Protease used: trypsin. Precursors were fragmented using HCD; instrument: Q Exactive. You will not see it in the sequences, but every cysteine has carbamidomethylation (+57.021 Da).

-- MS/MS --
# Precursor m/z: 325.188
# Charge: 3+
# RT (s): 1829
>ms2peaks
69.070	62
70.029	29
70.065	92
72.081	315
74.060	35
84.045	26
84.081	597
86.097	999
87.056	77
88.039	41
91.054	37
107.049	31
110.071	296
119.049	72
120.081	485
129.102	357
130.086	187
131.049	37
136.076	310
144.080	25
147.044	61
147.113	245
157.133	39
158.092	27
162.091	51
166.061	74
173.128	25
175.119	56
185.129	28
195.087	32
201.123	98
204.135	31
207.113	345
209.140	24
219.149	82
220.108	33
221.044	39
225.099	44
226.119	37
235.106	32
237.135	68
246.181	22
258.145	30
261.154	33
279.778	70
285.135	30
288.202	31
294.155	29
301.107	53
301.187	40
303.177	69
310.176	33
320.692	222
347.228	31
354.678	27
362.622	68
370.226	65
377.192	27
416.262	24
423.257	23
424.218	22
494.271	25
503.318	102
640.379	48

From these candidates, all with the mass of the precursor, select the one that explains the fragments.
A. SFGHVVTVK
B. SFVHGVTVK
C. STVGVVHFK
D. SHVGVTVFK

Best fit: B

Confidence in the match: 0.99
Marked peaks: imm. K-NH3 (84.081); imm. F (120.081); y1-H2O (129.102); a2 (207.113); imm. V (72.081); imm. H (110.071); y1 (147.113); y6++ (320.692); y1-NH3 (130.086); y5 (503.318); y7++ (370.226); y6 (640.379); y1++ (74.060); b2 (235.106); y3 (347.228); int GVT (258.145); int VHG (294.155); y2 (246.181)